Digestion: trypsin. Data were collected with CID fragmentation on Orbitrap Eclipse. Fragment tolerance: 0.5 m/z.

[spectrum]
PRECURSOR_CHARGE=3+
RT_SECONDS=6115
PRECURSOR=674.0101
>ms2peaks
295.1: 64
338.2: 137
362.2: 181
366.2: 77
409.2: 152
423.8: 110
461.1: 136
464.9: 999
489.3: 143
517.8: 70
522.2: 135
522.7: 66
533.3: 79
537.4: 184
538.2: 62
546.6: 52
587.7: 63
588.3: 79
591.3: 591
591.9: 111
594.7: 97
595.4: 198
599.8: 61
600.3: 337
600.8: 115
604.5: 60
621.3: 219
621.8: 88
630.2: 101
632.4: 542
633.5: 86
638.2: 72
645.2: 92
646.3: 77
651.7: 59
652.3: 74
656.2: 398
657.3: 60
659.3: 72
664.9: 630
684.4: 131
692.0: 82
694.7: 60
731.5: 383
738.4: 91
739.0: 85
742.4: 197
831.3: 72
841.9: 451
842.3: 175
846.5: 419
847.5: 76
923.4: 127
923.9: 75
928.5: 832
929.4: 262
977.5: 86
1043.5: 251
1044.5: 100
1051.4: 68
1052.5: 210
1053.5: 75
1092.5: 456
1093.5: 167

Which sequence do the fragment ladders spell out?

With a charge of 3+, the precursor at m/z 674.0101 amounts to 2019.008 Da as a neutral molecule.

Take water plus a proton (19.018) as the start and read the y series from the C-terminus:
y2 338.2: +319.2 = a gap consistent with R + Y
y3 409.2: +71.0 = A
y4 537.4: +128.2 = Q
y5 684.4: +147.0 = F
y6 831.3: +146.9 = F
y7 928.5: +97.2 = P
y8 1043.5: +115.0 = D
Last y -> MH+ (whole peptide): 976.5 = a gap, not read here

Take a proton (1.007) as the start and read the b series from the N-terminus:
b2 533.3: +532.3 = a gap consistent with D + L/I, or E + V, or M + P, or N + N, after taking off the terminal +304.21
b3 632.4: +99.1 = V
b4 731.5: +99.1 = V
b5 846.5: +115.0 = D
b6 977.5: +131.0 = M
b7 1092.5: +115.0 = D

What the steps support is (532.3 Da)VVDMDPFFQA(319.2 Da); they leave the rest open.

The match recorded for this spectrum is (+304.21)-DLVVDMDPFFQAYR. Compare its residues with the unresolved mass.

(+304.21)-DL accounts for the 532.3 gap (calc. 532.318).
YR accounts for the 319.2 gap (calc. 319.164).
Calculated mass 2019.010 Da; observed 2019.008 Da.

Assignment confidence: near certain
Peak assignments:
338.2 y2+
409.2 y3+
537.4 y4+
684.4 y5+
831.3 y6+
928.5 y7+
464.9 y7++
1043.5 y8+
522.2 y8++
587.7 y9++
645.2 y10++
694.7 y11++
533.3 b2+
632.4 b3+
731.5 b4+
846.5 b5+
423.8 b5++
977.5 b6+
1092.5 b7+
595.4 b8++
742.4 b10++
841.9 b12++
923.4 b13++
538.2 y4+ iso1
633.5 b3+ iso1
847.5 b5+ iso1
929.4 y7+ iso1
1044.5 y8+ iso1
1093.5 b7+ iso1